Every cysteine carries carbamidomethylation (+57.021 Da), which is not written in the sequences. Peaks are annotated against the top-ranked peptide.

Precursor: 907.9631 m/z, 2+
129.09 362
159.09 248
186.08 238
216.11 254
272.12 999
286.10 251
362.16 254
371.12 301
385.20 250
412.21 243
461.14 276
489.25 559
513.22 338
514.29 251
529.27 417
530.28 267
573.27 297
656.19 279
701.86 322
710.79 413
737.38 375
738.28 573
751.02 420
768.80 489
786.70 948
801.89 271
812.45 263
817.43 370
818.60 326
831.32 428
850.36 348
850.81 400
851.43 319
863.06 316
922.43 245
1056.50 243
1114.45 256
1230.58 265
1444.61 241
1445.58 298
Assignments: 737.38 = y(6)+, 850.36 = y(7)+ +L, 1114.45 = y(9)+ +TY, 1444.61 = y(12)+ +SQD, 159.09 = b(2)+ +TG, 272.12 = b(3)+ +I, 371.12 = b(4)+ +V, 129.09 = y(1)-H2O+, 573.27 = y(5)-NH3+
Candidate: TGIVSQDTYLFNDTIK, 90%
Molecular formula: C81H127N19O28; Calculated mass: 1813.9098 Da; Precursor mass error: +1.0 ppm; Share of listed intensity explained: 24%; Backbone bonds with an ion: 6 of 15; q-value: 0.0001; Protein's organism: Trichodesmium erythraeum; Neutral mass: 1813.912 Da

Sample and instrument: The sample is from Trichodesmium erythraeum IMS101. The sample: strain: IMS101. Digest: trypsin. Tandem mass spectra were obtained on Orbitrap Fusion. MS2 resolution: low (0.5 m/z tolerance).